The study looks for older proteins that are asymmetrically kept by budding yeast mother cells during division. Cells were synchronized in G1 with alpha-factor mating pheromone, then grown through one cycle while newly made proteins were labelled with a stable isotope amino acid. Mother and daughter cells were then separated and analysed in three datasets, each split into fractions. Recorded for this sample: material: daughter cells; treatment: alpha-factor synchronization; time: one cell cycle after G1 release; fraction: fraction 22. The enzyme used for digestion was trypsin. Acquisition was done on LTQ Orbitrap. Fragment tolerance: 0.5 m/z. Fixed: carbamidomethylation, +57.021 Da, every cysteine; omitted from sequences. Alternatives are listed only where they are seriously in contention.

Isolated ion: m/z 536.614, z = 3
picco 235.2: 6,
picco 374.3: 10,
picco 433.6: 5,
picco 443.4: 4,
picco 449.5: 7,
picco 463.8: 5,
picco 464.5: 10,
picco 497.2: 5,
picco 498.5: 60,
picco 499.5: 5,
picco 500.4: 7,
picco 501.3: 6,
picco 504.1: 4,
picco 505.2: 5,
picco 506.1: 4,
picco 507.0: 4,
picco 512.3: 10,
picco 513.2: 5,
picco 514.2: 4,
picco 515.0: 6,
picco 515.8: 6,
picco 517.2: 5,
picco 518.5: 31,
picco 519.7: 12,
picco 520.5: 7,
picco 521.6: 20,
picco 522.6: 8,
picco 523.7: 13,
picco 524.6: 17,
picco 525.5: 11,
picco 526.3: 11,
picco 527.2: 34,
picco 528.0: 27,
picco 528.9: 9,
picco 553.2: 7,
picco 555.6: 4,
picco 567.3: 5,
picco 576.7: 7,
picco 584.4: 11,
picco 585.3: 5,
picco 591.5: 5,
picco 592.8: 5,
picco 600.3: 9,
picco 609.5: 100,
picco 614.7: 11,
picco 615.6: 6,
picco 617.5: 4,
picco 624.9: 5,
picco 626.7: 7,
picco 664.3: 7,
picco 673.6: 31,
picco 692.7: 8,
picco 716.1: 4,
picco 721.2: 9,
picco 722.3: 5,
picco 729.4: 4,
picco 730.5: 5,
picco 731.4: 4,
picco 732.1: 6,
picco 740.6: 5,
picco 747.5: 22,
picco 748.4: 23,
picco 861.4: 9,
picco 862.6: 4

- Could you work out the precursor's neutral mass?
  1606.820 Da; that is (m/z − 1.00728) times 3.

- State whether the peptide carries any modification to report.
  Nope.

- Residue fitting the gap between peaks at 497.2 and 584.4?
  The peaks are 87.2 apart, matching serine (S) with residue mass 87.0.

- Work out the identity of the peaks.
  497.2 = y4 | 584.4 = y5 +S | 747.5 = y6 +Y | 512.3 = y8 2+ +YI | 609.5 = y10 2+ +PP | 673.6 = y11 2+ +K | 498.5 = y12 3+ +F | 748.4 = b6 | 861.4 = b7 +I | 624.9 = b10 2+ +YSH | 600.3 = y10-H2O 2+ | 235.2 = a2 | 862.6 = b7 13C

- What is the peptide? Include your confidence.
  DFKPPYIYSHVNK
Confidence in the match: almost certain, 99%

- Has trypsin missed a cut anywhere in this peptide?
  The peptide contains none.

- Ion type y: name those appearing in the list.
  y4, y5, y6, y8, y10, y11 and y12.